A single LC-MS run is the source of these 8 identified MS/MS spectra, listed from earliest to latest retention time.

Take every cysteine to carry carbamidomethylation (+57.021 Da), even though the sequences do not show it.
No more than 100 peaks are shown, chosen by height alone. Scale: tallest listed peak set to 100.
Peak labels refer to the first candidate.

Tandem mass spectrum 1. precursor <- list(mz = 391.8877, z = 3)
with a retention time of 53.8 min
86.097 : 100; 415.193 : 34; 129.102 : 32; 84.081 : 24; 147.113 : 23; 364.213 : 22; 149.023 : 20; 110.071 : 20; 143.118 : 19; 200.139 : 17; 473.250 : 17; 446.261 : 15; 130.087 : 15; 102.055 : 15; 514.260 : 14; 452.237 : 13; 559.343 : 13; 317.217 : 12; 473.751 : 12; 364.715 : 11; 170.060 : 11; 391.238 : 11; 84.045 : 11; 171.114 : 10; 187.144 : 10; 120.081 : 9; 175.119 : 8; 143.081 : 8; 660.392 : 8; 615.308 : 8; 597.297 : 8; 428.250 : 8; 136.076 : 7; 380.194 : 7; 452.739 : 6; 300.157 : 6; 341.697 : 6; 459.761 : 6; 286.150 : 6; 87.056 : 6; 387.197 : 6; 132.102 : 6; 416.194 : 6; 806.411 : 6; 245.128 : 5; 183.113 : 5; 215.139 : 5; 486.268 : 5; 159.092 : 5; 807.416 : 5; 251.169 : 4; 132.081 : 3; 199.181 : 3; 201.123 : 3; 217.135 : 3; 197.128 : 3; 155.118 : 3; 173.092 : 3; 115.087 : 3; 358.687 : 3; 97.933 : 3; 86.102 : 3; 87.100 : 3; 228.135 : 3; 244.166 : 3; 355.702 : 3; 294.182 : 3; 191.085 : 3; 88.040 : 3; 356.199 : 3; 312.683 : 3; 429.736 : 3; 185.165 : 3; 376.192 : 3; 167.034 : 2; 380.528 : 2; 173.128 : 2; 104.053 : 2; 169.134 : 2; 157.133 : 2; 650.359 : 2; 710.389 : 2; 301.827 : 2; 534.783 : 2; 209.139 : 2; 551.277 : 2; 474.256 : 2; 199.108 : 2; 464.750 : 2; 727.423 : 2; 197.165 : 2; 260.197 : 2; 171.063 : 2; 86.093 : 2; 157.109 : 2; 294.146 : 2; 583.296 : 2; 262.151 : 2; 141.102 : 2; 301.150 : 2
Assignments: 147.113 -> y1 +K, 260.197 -> y2 +I, 317.217 -> y3 +G, 446.261 -> y4 +E, 559.343 -> y5 +L, 660.392 -> y6 +T, 286.150 -> b2 +RE, 415.193 -> b3 +E, 514.260 -> b4 +V, 615.308 -> b5 +T, 129.102 -> y1-H2O, 130.087 -> y1-NH3, 428.250 -> y4-H2O, 597.297 -> b5-H2O, 387.197 -> a3, 486.268 -> a4, 300.157 -> internal LEG, 84.045 -> Imm-E-H2O, 84.081 -> Imm-K-NH3, 86.097 -> Imm-L/I, 102.055 -> Imm-E, 87.100 -> Imm-L/I M+1, 416.194 -> b3 M+1
Candidate: REEVTLEGIK (firm, 99%)

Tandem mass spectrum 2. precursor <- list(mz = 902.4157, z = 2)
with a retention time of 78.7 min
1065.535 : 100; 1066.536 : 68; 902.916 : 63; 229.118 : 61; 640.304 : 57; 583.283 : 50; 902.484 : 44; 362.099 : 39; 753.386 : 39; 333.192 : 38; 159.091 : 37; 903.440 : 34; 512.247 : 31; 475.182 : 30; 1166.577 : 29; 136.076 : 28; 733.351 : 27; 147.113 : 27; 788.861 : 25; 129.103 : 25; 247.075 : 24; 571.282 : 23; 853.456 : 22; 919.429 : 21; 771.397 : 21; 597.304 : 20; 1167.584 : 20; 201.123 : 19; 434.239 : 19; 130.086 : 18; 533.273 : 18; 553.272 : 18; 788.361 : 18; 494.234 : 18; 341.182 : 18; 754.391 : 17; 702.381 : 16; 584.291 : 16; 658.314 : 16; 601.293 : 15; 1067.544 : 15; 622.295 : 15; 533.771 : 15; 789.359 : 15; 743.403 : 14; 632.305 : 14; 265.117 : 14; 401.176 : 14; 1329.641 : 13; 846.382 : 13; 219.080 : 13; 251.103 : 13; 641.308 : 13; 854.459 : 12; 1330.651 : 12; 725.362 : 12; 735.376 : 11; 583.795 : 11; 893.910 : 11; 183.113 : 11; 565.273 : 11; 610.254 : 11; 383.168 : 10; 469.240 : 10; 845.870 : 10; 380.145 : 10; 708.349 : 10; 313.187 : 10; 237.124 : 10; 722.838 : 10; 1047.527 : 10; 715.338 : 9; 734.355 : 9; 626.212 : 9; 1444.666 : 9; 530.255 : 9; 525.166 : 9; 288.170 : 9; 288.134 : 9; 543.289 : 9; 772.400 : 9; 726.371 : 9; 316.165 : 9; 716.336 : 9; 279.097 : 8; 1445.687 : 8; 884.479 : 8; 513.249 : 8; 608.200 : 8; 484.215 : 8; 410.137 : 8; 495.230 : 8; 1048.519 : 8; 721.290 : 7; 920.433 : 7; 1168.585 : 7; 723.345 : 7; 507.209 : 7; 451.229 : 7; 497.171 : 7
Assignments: 147.113 -> y1 +K, 333.192 -> y2 +W, 434.239 -> y3 +T, 597.304 -> y4 +Y, 725.362 -> y5 +Q, 853.456 -> y6 +K, 1065.535 -> y8 +PD, 533.273 -> y8++, 1166.577 -> y9 +T, 583.795 -> y9++, 1329.641 -> y10 +Y, 1444.666 -> y11 +D, 722.838 -> y11++, 788.361 -> y12++ +M, 845.870 -> y13++ +D, 229.118 -> b2 +ID, 475.182 -> b4 +MD, 129.103 -> y1-H2O, 130.086 -> y1-NH3, 316.165 -> y2-NH3, 1047.527 -> y8-H2O, 721.290 -> b6-H2O, 201.123 -> a2, 893.910 -> p-NH3++, 219.080 -> internal DM-CO, 237.124 -> internal YT-CO, 247.075 -> internal DM, 251.103 -> internal DY-CO, 265.117 -> internal YT, 279.097 -> internal DY, 288.134 -> internal TW, 341.182 -> internal PDK, 362.099 -> internal DMD, 380.145 -> internal DYT, 410.137 -> internal MDY, 469.240 -> internal PDKQ, 525.166 -> internal DMDY, 632.305 -> internal PDKQY, 733.351 -> internal PDKQYT, 136.076 -> Imm-Y, 159.091 -> Imm-W, 533.771 -> y8++ M+1, 723.345 -> y11++ M+1, 726.371 -> y5 M+1, 734.355 -> internal PDKQYT M+1, 788.861 -> y12++ M+1, 789.359 -> y12++ M+2, 854.459 -> y6 M+1, 1066.536 -> y8 M+1, 1067.544 -> y8 M+2, 1167.584 -> y9 M+1, 1168.585 -> y9 M+2, 1330.651 -> y10 M+1
Candidate: IDMDYTPDKQYTWK (firm, 99%)

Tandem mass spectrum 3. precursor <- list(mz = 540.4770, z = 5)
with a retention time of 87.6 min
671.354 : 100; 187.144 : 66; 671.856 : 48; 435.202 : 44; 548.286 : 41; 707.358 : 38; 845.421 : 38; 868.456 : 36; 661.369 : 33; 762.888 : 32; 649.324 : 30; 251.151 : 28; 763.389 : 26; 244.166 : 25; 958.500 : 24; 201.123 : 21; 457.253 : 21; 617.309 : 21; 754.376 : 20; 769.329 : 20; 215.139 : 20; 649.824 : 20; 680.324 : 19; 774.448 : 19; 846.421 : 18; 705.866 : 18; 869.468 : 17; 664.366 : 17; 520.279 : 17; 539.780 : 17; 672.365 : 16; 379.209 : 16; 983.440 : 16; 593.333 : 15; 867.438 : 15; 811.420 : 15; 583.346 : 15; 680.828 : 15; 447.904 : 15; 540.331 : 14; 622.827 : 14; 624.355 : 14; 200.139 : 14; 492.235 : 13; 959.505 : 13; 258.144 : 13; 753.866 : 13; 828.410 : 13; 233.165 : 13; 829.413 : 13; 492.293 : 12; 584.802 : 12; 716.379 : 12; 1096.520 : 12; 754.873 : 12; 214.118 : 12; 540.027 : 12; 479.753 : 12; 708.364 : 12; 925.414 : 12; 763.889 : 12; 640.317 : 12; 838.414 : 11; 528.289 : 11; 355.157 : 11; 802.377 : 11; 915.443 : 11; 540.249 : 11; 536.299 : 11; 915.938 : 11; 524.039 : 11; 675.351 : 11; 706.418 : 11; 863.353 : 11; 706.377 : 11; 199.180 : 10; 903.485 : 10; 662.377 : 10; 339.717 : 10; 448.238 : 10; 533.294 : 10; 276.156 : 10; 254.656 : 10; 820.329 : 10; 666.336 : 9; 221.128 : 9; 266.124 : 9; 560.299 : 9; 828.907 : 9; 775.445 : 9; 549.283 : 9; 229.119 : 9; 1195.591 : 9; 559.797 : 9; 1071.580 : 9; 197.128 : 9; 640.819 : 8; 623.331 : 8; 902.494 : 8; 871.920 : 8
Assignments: 276.156 -> y2 +EK, 533.294 -> y4 +KE, 774.448 -> y6 +LQ, 902.494 -> y7 +Q, 520.279 -> y8++ +H, 584.802 -> y9++ +E, 649.324 -> y10++ +E, 705.866 -> y11++ +I, 762.888 -> y12++ +N, 828.410 -> y13++ +M, 871.920 -> y14++ +S, 915.443 -> y15++ +S, 215.139 -> b2 +TL, 593.333 -> b5 +IHQ, 706.418 -> b6 +L, 258.144 -> y2-H2O, 379.209 -> y6-NH3++, 640.317 -> y10-H2O++, 754.376 -> y12-NH3++, 197.128 -> b2-H2O, 187.144 -> a2, 492.293 -> internal LIHQ, 640.819 -> y10-H2O++ M+1, 649.824 -> y10++ M+1, 754.873 -> y12-NH3++ M+1, 763.389 -> y12++ M+1, 763.889 -> y12++ M+2, 775.445 -> y6 M+1, 828.907 -> y13++ M+1, 829.413 -> y13++ M+2, 915.938 -> y15++ M+1
Candidate: TLIHQLYSSMNIEEHQLQKEEK (firm, 99%)

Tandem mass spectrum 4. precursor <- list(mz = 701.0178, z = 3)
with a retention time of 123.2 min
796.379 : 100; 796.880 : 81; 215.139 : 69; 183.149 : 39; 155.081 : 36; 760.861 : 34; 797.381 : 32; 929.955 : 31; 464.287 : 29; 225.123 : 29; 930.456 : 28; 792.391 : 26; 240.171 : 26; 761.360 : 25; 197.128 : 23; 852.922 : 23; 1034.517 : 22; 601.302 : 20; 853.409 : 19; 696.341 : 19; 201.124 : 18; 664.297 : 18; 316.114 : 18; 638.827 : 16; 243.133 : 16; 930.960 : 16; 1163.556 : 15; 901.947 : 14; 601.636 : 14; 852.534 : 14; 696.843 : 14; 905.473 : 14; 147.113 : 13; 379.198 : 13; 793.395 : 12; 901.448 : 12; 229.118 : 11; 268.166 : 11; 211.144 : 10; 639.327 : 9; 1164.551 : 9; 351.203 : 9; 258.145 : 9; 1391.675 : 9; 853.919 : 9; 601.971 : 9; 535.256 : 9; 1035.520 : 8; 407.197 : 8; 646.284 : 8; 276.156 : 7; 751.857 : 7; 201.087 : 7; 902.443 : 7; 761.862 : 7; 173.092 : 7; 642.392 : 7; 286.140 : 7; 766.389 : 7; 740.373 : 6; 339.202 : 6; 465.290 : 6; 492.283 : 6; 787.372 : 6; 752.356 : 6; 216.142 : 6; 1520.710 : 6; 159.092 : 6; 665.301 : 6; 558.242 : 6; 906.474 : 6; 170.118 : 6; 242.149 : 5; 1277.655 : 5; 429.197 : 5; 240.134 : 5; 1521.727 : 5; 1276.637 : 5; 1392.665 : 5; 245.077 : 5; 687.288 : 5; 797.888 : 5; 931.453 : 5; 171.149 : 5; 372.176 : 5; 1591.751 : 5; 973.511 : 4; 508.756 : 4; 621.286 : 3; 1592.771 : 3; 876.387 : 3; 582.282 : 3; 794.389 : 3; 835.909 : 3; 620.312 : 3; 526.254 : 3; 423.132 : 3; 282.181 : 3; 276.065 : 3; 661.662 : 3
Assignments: 147.113 -> y1 +K, 276.156 -> y2 +E, 407.197 -> y3 +M, 535.256 -> y4 +Q, 664.297 -> y5 +E, 792.391 -> y6 +K, 905.473 -> y7 +I, 1034.517 -> y8 +E, 1163.556 -> y9 +E, 582.282 -> y9++, 1276.637 -> y10 +L, 638.827 -> y10++, 1391.675 -> y11 +D, 696.341 -> y11++, 1520.710 -> y12 +E, 760.861 -> y12++, 1591.751 -> y13 +A, 796.379 -> y13++, 852.922 -> y14++ +I, 901.448 -> y15++ +P, 601.302 -> y15+++, 929.955 -> y16++ +G, 620.312 -> y16+++, 243.133 -> b2 +EL, 258.145 -> y2-H2O, 646.284 -> y5-H2O, 508.756 -> y8-H2O++, 751.857 -> y12-H2O++, 787.372 -> y13-H2O++, 225.123 -> b2-H2O, 379.198 -> b4-H2O, 492.283 -> b5-H2O, 215.139 -> a2, 155.081 -> internal GP, 173.092 -> internal AE-CO, 183.149 -> internal PI-CO, 201.087 -> internal AE, 201.124 -> internal DL-CO, 211.144 -> internal PI, 229.118 -> internal DL, 245.077 -> internal ED, 268.166 -> internal LGP, 282.181 -> internal PIA, 316.114 -> internal AED, 339.202 -> internal GPIA, 372.176 -> internal LEE, 429.197 -> internal IAED, 526.254 -> internal PIAED, 216.142 -> a2 M+1, 601.636 -> y15+++ M+1, 601.971 -> y15+++ M+2, 639.327 -> y10++ M+1, 665.301 -> y5 M+1, 696.843 -> y11++ M+1, 752.356 -> y12-H2O++ M+1, 761.360 -> y12++ M+1, 761.862 -> y12++ M+2, 793.395 -> y6 M+1, 796.880 -> y13++ M+1, 797.381 -> y13++ M+2, 797.888 -> y13++ M+3, 901.947 -> y15++ M+1, 902.443 -> y15++ M+2, 906.474 -> y7 M+1, 930.456 -> y16++ M+1, 930.960 -> y16++ M+2, 1035.520 -> y8 M+1, 1164.551 -> y9 M+1
Candidate: ELGPIAEDLEEIKEQMEK (firm, 99%)

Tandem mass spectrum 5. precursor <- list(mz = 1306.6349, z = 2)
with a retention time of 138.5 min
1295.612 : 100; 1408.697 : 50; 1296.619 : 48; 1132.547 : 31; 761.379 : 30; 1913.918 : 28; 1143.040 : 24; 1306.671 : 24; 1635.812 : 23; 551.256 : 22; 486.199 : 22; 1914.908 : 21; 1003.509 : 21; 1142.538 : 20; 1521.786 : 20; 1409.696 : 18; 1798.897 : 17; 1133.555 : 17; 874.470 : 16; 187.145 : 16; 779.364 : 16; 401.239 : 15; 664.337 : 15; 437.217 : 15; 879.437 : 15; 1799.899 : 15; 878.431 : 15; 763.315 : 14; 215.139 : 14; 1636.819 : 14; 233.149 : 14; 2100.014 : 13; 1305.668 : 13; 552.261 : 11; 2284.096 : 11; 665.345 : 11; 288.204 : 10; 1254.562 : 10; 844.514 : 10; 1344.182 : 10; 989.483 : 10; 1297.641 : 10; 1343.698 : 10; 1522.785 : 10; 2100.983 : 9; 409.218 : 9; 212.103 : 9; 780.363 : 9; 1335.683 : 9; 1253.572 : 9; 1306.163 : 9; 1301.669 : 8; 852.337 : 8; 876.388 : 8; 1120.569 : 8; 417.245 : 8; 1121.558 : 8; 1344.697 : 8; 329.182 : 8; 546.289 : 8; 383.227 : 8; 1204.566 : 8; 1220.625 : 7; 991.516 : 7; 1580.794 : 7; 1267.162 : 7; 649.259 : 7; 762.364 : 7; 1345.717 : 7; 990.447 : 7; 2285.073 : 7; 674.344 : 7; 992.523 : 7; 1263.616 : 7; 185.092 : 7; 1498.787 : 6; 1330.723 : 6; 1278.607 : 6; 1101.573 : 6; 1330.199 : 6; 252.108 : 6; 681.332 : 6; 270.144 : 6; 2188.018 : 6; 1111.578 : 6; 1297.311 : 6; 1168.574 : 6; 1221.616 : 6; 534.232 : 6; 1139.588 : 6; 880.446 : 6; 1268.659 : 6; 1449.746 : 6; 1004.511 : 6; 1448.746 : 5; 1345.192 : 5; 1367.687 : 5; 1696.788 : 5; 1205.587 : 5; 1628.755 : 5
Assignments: 288.204 -> y2 +LR, 417.245 -> y3 +E, 546.289 -> y4 +E, 674.344 -> y5 +Q, 761.379 -> y6 +S, 874.470 -> y7 +L, 1003.509 -> y8 +E, 1132.547 -> y9 +E, 1295.612 -> y10 +Y, 1408.697 -> y11 +I, 1521.786 -> y12 +L, 1635.812 -> y13 +N, 1798.897 -> y14 +Y, 1913.918 -> y15 +D, 2100.014 -> y16 +W, 2284.096 -> y18 +PS, 1142.538 -> y18++, 215.139 -> b2 +TL, 329.182 -> b3 +N, 1204.566 -> b10, 1278.607 -> y10-NH3, 681.332 -> b6-H2O, 187.145 -> a2, 1297.641 -> p-H2O++, 185.092 -> internal PS, 212.103 -> internal NP, 486.199 -> internal PSWD, 649.259 -> internal PSWDY, 1004.511 -> y8 M+1, 1133.555 -> y9 M+1, 1143.040 -> y18++ M+1, 1296.619 -> y10 M+1, 1409.696 -> y11 M+1, 1522.785 -> y12 M+1, 1636.819 -> y13 M+1, 1799.899 -> y14 M+1, 1914.908 -> y15 M+1
Candidate: TLNPSWDYNLIYEELSQEELR (firm, 99%)

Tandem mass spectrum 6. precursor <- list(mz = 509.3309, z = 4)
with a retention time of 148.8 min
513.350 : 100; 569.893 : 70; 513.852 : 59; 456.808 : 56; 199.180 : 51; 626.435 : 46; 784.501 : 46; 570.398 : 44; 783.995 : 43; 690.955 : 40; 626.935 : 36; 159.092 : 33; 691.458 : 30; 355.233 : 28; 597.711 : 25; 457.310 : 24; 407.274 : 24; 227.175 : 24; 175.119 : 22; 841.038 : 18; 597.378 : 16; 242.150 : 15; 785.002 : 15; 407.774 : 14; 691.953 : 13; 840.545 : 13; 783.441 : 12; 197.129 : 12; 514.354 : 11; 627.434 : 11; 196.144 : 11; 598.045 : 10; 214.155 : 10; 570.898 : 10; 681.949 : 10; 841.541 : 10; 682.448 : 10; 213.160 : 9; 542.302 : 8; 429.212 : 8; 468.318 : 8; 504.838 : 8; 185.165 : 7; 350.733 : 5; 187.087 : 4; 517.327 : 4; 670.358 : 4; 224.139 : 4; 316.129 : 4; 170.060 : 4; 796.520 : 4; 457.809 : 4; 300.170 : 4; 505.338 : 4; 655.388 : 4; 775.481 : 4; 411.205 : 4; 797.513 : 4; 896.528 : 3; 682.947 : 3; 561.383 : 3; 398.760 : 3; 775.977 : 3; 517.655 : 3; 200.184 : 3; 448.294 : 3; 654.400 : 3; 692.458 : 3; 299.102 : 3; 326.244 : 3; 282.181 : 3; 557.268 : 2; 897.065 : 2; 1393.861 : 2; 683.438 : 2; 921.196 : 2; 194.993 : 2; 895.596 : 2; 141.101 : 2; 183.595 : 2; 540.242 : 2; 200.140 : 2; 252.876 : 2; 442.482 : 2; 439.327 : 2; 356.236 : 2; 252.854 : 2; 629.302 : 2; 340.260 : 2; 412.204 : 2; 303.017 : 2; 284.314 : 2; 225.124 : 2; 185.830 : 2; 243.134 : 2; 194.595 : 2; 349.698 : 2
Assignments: 175.119 -> y1 +R, 350.733 -> y5++, 407.274 -> y6++ +L, 456.808 -> y7++ +V, 513.350 -> y8++ +L, 569.893 -> y9++ +L, 626.435 -> y10++ +L, 690.955 -> y11++ +E, 783.995 -> y12++ +W, 840.545 -> y13++ +L, 227.175 -> b2 +II, 355.233 -> b3 +Q, 468.318 -> b4 +L, 654.400 -> b5 +W, 783.441 -> b6 +E, 896.528 -> b7 +L, 683.438 -> y5-NH3, 796.520 -> y6-NH3, 398.760 -> y6-NH3++, 448.294 -> y7-NH3++, 504.838 -> y8-NH3++, 561.383 -> y9-NH3++, 681.949 -> y11-H2O++, 775.481 -> y12-NH3++, 199.180 -> a2, 185.165 -> internal LV-CO, 213.160 -> internal LV, 214.155 -> internal IQ-CO, 225.124 -> internal EL-H2O, 242.150 -> internal IQ, 243.134 -> internal EL, 300.170 -> internal LW, 316.129 -> internal WE, 326.244 -> internal LLV, 340.260 -> internal LLL, 411.205 -> internal LWE-H2O, 429.212 -> internal LWE, 439.327 -> internal LLLV, 557.268 -> internal QLWE, 159.092 -> Imm-W, 200.184 -> a2 M+1, 356.236 -> b3 M+1, 407.774 -> y6++ M+1, 412.204 -> internal LWE-H2O M+1, 457.310 -> y7++ M+1, 457.809 -> y7++ M+2, 505.338 -> y8-NH3++ M+1, 513.852 -> y8++ M+1, 514.354 -> y8++ M+2, 570.398 -> y9++ M+1, 570.898 -> y9++ M+2, 626.935 -> y10++ M+1, 627.434 -> y10++ M+2, 682.448 -> y11-H2O++ M+1, 682.947 -> y11-H2O++ M+2, 691.458 -> y11++ M+1, 691.953 -> y11++ M+2, 692.458 -> y11++ M+3, 775.977 -> y12-NH3++ M+1, 784.501 -> y12++ M+1, 785.002 -> y12++ M+2
Candidate: IIQLWELLLVLIKQRR (firm, 99%)

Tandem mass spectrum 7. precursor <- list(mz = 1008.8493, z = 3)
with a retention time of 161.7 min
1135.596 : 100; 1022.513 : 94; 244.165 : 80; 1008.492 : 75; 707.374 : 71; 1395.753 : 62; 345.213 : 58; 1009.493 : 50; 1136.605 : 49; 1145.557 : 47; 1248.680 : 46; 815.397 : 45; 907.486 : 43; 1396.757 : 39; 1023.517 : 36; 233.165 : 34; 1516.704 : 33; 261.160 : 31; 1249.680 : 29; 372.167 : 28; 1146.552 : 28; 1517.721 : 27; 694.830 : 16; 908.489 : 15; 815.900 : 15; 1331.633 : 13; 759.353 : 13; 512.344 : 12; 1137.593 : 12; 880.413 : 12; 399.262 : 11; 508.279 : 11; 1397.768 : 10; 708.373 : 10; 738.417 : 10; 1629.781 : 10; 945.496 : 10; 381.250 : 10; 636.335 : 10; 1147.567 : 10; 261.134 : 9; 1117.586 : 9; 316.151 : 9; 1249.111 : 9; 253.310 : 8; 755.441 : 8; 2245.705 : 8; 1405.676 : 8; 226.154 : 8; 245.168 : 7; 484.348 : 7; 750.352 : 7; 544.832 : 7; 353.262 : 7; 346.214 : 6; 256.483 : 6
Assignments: 244.165 -> y2 +PK, 345.213 -> y3 +T, 508.279 -> y4 +Y, 636.335 -> y5 +Q, 707.374 -> y6 +A, 907.486 -> y8 +SL, 1022.513 -> y9 +D, 1135.596 -> y10 +L, 1248.680 -> y11 +I, 1395.753 -> y12 +F, 399.262 -> b4, 512.344 -> b5 +L, 755.441 -> b7 +NE, 1145.557 -> b10 +CTE, 1331.633 -> b11 +W, 1516.704 -> b13 +GQ, 1629.781 -> b14 +I, 226.154 -> y2-H2O, 1117.586 -> y10-H2O, 381.250 -> b4-H2O, 484.348 -> a5, 233.165 -> internal IF-CO, 261.160 -> internal IF, 316.151 -> internal LDS, 372.167 -> internal WGQ, 245.168 -> y2 M+1, 346.214 -> y3 M+1, 708.373 -> y6 M+1, 908.489 -> y8 M+1, 1023.517 -> y9 M+1, 1136.605 -> y10 M+1, 1146.552 -> b10 M+1, 1249.680 -> y11 M+1, 1396.757 -> y12 M+1, 1397.768 -> y12 M+2
Candidate: LLTALNECTEWGQIFILDSLAQYTPK (firm, 99%)

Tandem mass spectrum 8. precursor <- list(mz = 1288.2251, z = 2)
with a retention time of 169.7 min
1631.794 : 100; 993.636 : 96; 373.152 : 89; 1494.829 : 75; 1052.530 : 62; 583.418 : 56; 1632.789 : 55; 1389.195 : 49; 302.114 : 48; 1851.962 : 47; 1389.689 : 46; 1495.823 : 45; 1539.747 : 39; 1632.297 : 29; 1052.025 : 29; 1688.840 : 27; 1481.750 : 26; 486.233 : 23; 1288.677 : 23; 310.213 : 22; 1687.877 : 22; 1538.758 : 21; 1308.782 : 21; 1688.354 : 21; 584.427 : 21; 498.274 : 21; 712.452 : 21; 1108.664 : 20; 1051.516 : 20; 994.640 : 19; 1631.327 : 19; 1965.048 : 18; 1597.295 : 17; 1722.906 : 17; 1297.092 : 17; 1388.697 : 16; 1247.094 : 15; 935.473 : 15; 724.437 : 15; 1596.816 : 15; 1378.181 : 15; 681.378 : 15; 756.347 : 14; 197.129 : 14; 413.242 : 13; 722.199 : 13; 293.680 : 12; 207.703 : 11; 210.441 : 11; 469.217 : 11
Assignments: 583.418 -> y5, 712.452 -> y6 +E, 993.636 -> y9 +PAL, 1108.664 -> y10 +D, 1308.782 -> y12 +SL, 1494.829 -> y14 +GE, 1851.962 -> y17 +EEV, 1965.048 -> y18 +L, 498.274 -> b5, 724.437 -> b7 +LL, 310.213 -> internal PVL, 681.378 -> internal PVLLEE, 994.640 -> y9 M+1, 1495.823 -> y14 M+1
Candidate: IGMPVLLEEVGESLDPALEPILLK (good, 90%)

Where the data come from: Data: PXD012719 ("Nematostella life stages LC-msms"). organism=Nematostella vectensis. Cleavage enzyme: trypsin. Instrument and fragmentation method: Q Exactive, HCD.